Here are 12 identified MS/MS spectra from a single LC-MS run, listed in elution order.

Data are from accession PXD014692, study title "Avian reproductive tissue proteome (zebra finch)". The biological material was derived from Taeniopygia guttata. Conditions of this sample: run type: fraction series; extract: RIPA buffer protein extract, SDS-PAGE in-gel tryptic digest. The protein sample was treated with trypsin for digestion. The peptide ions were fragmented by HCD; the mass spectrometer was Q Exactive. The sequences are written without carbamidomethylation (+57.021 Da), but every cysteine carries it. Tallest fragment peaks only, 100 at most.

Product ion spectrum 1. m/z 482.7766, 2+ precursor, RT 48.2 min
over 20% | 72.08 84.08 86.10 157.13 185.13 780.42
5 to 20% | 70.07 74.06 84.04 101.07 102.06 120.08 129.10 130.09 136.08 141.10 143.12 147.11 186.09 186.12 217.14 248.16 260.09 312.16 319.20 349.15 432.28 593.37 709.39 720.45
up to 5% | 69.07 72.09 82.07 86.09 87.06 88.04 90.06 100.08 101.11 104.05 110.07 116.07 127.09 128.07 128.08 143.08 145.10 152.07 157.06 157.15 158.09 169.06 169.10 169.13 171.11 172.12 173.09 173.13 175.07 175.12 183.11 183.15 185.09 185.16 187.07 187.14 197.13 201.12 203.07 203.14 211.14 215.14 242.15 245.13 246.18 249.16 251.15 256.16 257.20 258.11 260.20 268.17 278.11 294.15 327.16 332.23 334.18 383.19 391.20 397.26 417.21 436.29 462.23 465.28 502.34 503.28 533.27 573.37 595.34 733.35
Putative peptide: AIANYIATK, 99%
Organism: Taeniopygia guttata
What each peak is: 86.10 Imm-L/I; 157.13 a2; 185.13 b2; 84.08 Imm-K-NH3; 780.42 y7; 129.10 y1-H2O; 147.11 y1; 349.15 int. ANY; 319.20 y3; 186.09 int. AN; 74.06 Imm-T; 248.16 y2; 130.09 y1-NH3; 136.08 Imm-Y; 709.39 y6; 432.28 y4; 462.23 int. IANY; 391.20 int. NYI; 278.11 int. NY; 533.27 b5; 173.09 int. AT; 595.34 y5; 256.16 b3; 101.11 Imm-K; 145.10 int. AT-CO; 87.06 Imm-N; 158.09 int. AN-CO

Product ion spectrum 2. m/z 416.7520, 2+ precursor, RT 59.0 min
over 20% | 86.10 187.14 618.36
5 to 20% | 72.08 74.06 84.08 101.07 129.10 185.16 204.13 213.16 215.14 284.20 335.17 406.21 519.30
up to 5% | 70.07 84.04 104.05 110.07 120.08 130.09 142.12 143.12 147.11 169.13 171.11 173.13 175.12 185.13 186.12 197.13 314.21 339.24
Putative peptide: TIVLAMGK, 99%
Organism: Taeniopygia guttata
What each peak is: 187.14 a2; 86.10 Imm-L/I; 618.36 y6; 215.14 b2; 204.13 y2; 335.17 y3; 406.21 y4; 284.20 int. VLA; 72.08 Imm-V; 519.30 y5; 213.16 int. IV; 74.06 a1; 185.16 int. IV-CO; 129.10 y1-H2O; 84.08 Imm-K-NH3; 147.11 y1; 186.12 y2-H2O; 130.09 y1-NH3; 314.21 b3; 104.05 Imm-M; 185.13 int. LA; 197.13 b2-H2O

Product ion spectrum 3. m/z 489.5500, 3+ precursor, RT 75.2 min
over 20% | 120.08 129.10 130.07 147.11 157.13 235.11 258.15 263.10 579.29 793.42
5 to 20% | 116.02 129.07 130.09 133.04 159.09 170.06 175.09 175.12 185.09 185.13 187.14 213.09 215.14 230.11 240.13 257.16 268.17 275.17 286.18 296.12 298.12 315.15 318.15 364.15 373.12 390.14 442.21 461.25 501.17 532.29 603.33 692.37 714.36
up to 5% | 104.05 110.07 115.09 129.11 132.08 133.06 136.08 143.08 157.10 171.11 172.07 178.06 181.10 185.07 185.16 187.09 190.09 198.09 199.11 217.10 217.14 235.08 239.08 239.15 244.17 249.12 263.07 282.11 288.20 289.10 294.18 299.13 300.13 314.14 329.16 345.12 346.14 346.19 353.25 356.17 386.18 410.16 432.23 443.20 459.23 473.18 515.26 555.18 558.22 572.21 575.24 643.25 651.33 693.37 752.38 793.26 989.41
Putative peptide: DFTPDCQAAWQK, 99%
What each peak is: 235.11 a2; 263.10 b2; 120.08 Imm-F; 129.10 y1-H2O; 147.11 y1; 258.15 y2-NH3; 159.09 Imm-W; 130.09 y1-NH3; 532.29 y4; 603.33 y5; 133.04 Imm-C(cam); 275.17 y2; 461.25 y3; 364.15 b3; 213.09 int. PD; 257.16 y2-H2O; 315.15 int. WQ; 373.12 int. PDC; 714.36 y6-NH3; 185.09 int. PD-CO; 501.17 int. PDCQ; 296.12 int. TPD-H2O; 171.11 int. TP-CO; 289.10 int. CQ; 199.11 int. TP; 643.25 int. PDCQAA; 572.21 int. PDCQA; 314.14 int. TPD; 558.22 b5-H2O; 115.09 int. AA-CO; 329.16 int. AAW; 249.12 int. FT; 346.14 b3-H2O; 143.08 int. AA; 181.10 int. TP-H2O; 515.26 y4-NH3; 443.20 b4-H2O; 989.41 y8-NH3; 386.18 int. AWQ

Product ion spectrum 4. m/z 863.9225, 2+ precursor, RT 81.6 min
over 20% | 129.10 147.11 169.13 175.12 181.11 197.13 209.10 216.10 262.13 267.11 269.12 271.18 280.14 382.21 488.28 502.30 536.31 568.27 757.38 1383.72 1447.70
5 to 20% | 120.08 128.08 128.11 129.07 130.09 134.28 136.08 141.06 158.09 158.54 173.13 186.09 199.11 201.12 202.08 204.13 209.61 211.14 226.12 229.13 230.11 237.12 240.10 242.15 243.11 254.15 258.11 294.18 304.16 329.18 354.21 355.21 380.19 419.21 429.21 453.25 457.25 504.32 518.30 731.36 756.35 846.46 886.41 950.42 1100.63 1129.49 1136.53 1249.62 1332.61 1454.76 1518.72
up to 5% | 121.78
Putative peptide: HAAPTLSVSELSDM[+15.9949]PR, 90%
Organism: Taeniopygia guttata
What each peak is: 209.10 b2; 262.13 b3-H2O; 175.12 y1; 280.14 b3; 1447.70 y13; 1383.72 y13-CH4SO; 181.11 a2; 158.09 y1-NH3; 419.21 y3; 950.42 y8; 1136.53 y10; 355.21 y3-CH4SO; 1249.62 y11

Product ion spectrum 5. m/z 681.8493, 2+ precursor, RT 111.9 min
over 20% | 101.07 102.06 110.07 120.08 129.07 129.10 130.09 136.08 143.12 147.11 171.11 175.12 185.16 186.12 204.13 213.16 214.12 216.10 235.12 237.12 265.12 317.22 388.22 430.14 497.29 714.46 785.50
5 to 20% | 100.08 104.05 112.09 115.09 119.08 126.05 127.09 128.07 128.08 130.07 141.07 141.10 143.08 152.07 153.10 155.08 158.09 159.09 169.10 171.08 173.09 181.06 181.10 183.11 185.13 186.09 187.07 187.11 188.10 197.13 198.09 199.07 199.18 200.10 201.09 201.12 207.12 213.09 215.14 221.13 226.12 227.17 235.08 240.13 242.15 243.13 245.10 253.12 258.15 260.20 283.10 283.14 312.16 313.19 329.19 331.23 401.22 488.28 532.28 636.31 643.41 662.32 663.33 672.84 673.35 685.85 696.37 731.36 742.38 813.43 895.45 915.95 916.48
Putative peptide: QGNM[+15.9949]MAALQAALK, 95%
Organism: Taeniopygia guttata
What each peak is: 129.10 y1-H2O; 147.11 y1; 101.07 a1; 130.09 y1-NH3; 430.14 b4-NH3; 714.46 y7; 785.50 y8; 283.10 b3-NH3; 260.20 y2; 672.84 prec-H2O²⁺; 643.41 y6; 158.09 a2; 532.28 y10²⁺; 186.09 b2; 331.23 y3; 104.05 Imm-M

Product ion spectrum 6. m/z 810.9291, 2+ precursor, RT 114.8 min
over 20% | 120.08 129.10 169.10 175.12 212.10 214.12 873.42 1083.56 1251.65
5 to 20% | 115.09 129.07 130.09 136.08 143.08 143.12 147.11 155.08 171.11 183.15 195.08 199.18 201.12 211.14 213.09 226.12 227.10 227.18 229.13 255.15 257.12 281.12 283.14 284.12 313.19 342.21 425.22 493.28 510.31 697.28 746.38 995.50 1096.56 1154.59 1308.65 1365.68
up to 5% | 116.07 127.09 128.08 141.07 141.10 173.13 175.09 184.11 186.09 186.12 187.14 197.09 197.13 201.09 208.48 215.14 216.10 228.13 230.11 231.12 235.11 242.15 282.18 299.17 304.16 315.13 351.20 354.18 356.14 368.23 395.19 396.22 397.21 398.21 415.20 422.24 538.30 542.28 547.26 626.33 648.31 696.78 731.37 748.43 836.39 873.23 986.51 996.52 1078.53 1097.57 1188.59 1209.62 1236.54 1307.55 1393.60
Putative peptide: AALGGPAPLPQTGWER, 99%
Organism: Taeniopygia guttata
What each peak is: 1083.56 y9; 873.42 y7; 175.12 y1; 212.10 int. GGP; 1251.65 y11; 283.14 int. GGPA; 1365.68 y13; 115.09 a2; 313.19 b4; 1308.65 y12; 226.12 int. GPA; 143.08 b2; 1154.59 y10; 748.43 b9; 542.28 y9²⁺; 242.15 int. ALG; 299.17 int. ALGG; 228.13 int. LGG; 304.16 y2; 731.37 y14-NH3²⁺; 626.33 y11²⁺; 648.31 y5; 547.26 y4; 538.30 b7; 986.51 y8; 282.18 int. APL

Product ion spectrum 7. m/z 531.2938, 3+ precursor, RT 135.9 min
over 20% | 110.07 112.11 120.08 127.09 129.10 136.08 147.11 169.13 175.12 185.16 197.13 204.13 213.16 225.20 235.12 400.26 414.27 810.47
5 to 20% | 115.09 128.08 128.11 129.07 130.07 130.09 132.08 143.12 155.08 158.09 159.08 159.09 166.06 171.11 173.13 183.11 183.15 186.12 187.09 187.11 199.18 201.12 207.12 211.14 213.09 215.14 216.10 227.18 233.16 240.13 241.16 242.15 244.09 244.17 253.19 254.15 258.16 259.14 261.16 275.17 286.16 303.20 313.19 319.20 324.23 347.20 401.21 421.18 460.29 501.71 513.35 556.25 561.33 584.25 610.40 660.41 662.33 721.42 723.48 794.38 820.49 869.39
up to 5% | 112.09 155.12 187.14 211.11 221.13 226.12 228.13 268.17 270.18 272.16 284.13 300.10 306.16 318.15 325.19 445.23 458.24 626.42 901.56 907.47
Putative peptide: VWPHADYPLIPVGK, 99%
Organism: Taeniopygia guttata
What each peak is: 400.26 y4; 204.13 y2; 129.10 y1-H2O; 110.07 Imm-H; 147.11 y1; 136.08 Imm-Y; 421.18 int. PHAD; 258.16 a2; 130.09 y1-NH3; 159.09 Imm-W; 584.25 int. PHADY; 869.39 b7; 286.16 b2; 186.12 y2-H2O; 324.23 int. PLI; 723.48 y7; 254.15 int. PVG; 303.20 y3; 187.11 y2-NH3; 306.16 int. PHA; 626.42 y6

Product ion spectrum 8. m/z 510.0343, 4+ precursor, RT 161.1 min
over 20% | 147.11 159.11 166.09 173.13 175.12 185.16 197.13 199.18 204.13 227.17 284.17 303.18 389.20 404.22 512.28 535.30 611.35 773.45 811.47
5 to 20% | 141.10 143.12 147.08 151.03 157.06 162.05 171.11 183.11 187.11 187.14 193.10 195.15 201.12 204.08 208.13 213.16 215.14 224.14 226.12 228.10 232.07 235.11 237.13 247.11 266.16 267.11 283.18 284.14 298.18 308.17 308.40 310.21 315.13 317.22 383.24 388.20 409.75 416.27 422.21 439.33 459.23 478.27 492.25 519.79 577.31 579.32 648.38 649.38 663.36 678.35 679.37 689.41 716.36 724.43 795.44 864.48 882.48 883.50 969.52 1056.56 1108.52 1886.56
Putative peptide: INIHGIFSVSSASLVEVHK, 99%
Organism: Taeniopygia guttata
What each peak is: 611.35 y5; 284.17 y2; 147.11 y1; 811.47 y7; 512.28 y4; 535.30 b5; 724.43 y6; 383.24 y3; 882.48 b8; 422.21 int. NIHG; 478.27 b4; 864.48 b8-H2O; 266.16 y2-H2O; 969.52 y9; 648.38 b6; 519.79 y10-H2O²⁺; 308.17 int. IHG; 1056.56 y10; 795.44 b7

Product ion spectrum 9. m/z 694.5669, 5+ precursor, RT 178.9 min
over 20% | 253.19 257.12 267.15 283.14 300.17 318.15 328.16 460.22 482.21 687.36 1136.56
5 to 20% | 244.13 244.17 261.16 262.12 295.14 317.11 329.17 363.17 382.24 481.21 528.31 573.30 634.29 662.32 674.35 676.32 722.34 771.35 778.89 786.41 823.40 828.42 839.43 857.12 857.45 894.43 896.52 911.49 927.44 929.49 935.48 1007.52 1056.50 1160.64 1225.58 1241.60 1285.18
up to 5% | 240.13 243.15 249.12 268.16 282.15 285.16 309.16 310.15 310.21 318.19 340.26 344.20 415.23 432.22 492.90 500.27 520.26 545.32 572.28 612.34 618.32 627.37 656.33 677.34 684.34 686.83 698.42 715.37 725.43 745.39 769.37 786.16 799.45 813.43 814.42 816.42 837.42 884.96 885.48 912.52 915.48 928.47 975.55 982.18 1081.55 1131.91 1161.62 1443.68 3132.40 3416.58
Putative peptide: GAAGAPTFNITAAITNKTIVLAMGKEGVHGGCVNK, 90%
Organism: Taeniopygia guttata
What each peak is: 300.17 a5; 328.16 b5; 257.12 b4; 460.22 int. PTFN; 261.16 y2; 634.29 y6; 927.44 y9; 771.35 y7; 722.34 y14²⁺; 1056.50 y10; 828.42 y16²⁺; 857.45 y25³⁺ isotope; 1241.60 y12; 778.89 y15²⁺; 363.17 int. TFN; 857.12 y25³⁺; 935.48 y18²⁺; 1285.18 y25²⁺; 244.13 y2-NH3; 310.15 b5-H2O; 415.23 int. VLAM; 1443.68 y14; 884.96 y17²⁺; 243.15 y2-H2O; 686.83 y13²⁺; 769.37 b9-H2O; 520.26 y4

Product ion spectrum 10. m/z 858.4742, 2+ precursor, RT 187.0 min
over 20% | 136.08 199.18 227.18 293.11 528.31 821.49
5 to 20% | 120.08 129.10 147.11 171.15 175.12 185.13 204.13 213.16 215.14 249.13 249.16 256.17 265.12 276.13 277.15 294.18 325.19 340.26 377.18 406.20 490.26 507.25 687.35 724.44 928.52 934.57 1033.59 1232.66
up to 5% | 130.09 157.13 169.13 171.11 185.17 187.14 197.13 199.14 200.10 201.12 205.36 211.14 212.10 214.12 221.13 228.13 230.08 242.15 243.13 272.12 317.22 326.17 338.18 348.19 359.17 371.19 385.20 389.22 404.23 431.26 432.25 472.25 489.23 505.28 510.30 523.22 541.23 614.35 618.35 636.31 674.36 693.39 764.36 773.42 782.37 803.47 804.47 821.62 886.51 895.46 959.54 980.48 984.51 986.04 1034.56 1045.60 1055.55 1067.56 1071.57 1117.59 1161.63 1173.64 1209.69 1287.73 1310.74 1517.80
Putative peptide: YEITFQLPPVPNLGK, 99%
Organism: Taeniopygia guttata
What each peak is: 821.49 y8; 528.31 y5; 293.11 b2; 136.08 Imm-Y; 120.08 Imm-F; 265.12 a2; 934.57 y9; 377.18 int. TFQ; 129.10 y1-H2O; 406.20 b3; 294.18 int. PPV; 215.14 int. IT; 276.13 int. FQ; 490.26 int. ITFQ; 204.13 y2; 724.44 y7; 325.19 int. PNL; 147.11 y1; 507.25 b4; 197.13 int. PV; 212.10 int. PN; 1310.74 y12; 317.22 y3; 1209.69 y11; 782.37 b6; 1045.60 y10-NH3; 489.23 b4-H2O; 764.36 b6-H2O; 895.46 b7; 171.11 int. LG; 242.15 int. QL; 130.09 y1-NH3; 228.13 int. NL; 804.47 y8-NH3; 636.31 b5-H2O; 243.13 int. EI; 505.28 int. PPVPN; 389.22 int. FQL; 431.26 y4; 359.17 int. TFQ-H2O; 211.14 int. LP; 169.13 int. PV-CO; 1071.57 b9-H2O; 187.14 int. IT-CO

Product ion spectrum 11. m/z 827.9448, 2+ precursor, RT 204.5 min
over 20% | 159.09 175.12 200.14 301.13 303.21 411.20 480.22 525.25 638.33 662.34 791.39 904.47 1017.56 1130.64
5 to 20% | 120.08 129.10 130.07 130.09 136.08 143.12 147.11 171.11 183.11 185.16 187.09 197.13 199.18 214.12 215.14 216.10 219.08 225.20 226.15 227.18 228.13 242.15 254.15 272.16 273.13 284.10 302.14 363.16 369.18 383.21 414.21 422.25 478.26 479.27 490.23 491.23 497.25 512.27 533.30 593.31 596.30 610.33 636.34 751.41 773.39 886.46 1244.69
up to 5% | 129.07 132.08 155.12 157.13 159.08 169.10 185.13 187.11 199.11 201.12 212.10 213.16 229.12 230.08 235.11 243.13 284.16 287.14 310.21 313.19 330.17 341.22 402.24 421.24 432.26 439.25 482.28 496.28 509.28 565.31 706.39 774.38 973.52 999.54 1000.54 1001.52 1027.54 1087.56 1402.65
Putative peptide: [-17.0265]-QLWNLLIEETEKR, 99%
Organism: Taeniopygia guttata
What each peak is: 638.33 b5; 904.47 y7; 1017.56 y8; 791.39 y6; 159.09 Imm-W; 525.25 b4; 301.13 int. WN; 175.12 y1; 411.20 b3; 662.34 y5; 303.21 y2; 1130.64 y9; 200.14 int. NL-CO; 199.18 int. LL-CO; 227.18 int. LL; 497.25 a4; 533.30 y4; 1244.69 y10; 228.13 int. NL; 610.33 a5; 197.13 a2; 751.41 b6; 414.21 int. LWN; 383.21 a3; 886.46 y7-H2O; 215.14 int. IE-CO; 273.13 int. WN-CO; 1000.54 y8-NH3; 999.54 y8-H2O; 509.28 y8²⁺; 341.22 int. NLL; 243.13 int. IE; 432.26 y3

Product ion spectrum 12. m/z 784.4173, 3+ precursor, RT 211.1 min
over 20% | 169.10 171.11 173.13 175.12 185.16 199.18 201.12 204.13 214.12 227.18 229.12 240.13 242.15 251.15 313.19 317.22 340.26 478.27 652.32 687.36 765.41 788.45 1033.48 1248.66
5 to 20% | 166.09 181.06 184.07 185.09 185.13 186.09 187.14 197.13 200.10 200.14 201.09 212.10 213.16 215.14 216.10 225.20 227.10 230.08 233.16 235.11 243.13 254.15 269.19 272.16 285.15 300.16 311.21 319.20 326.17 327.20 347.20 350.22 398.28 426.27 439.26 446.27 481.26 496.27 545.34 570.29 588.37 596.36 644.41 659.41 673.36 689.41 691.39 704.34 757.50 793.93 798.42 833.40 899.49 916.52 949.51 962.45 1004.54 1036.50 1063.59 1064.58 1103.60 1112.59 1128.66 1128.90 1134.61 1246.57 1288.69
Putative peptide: HLVMGNIPAAVNAFQEAASLLGK, 90%
Organism: Taeniopygia guttata
What each peak is: 765.41 b7; 240.13 int. PAA; 652.32 b6; 204.13 y2; 788.45 y8; 317.22 y3; 1248.66 y12; 242.15 int. AAV; 251.15 b2; 1004.54 b10; 1064.58 y10 isotope; 285.15 int. GNI; 1063.59 y10; 659.41 y7; 254.15 int. ASL-H2O; 350.22 b3; 916.52 y9; 1288.69 b13; 1134.61 y11; 1103.60 b11; 588.37 y6; 899.49 y9-NH3; 793.93 y16²⁺; 481.26 b4; 272.16 int. ASL